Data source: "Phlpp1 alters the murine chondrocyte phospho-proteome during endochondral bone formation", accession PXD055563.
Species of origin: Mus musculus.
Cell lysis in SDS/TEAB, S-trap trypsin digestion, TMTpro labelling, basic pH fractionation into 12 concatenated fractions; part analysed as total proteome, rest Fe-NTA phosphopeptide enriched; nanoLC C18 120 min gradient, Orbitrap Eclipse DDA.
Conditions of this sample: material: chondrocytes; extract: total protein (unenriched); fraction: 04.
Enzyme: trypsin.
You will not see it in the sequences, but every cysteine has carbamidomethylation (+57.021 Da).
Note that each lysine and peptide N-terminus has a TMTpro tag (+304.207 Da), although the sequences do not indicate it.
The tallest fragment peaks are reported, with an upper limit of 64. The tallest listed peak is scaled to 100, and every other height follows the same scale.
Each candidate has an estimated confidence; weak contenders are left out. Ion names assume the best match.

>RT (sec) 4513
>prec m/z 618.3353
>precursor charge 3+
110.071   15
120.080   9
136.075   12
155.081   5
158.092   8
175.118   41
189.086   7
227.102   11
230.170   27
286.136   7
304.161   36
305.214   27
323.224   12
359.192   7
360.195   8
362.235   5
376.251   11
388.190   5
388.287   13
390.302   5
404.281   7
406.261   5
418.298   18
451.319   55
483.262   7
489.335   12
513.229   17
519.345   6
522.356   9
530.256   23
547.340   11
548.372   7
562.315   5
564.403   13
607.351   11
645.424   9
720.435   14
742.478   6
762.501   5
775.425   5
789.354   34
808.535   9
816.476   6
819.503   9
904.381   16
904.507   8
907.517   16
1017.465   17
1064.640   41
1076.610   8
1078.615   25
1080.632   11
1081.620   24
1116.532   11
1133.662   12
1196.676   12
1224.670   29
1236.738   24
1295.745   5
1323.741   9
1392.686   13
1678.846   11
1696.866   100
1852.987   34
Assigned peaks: 175.118 is y1; 304.161 is y2; 530.256 is y4; 789.354 is y6; 904.381 is y7; 1017.465 is y8; 1116.532 is y9; 1392.686 is y11; 1064.640 is b6; 1224.670 is b7; 1323.741 is b8; 775.425 is b10 2+; 158.092 is y1-NH3; 513.229 is y4-NH3; 607.351 is b2-NH3; 720.435 is b3-NH3; 819.503 is b4-NH3; 1196.676 is a7; 1295.745 is a8; 1852.987 is precursor; 136.075 is imm(Y); 305.214 is cleaved tag
Top candidate: RYLVLDCVPEER - confident, 99%
Modified residues: only the fixed ones
Chemical formula: C75[13C]7H134N20[15N]2O24S
Mass error: +0.2 ppm
Bonds covered: 9 of 11
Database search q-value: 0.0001
Source protein: Transcription elongation regulator 1 (Tcerg1, Q8CGF7)
Organism: Mus musculus
Observed mass: 1851.984 Da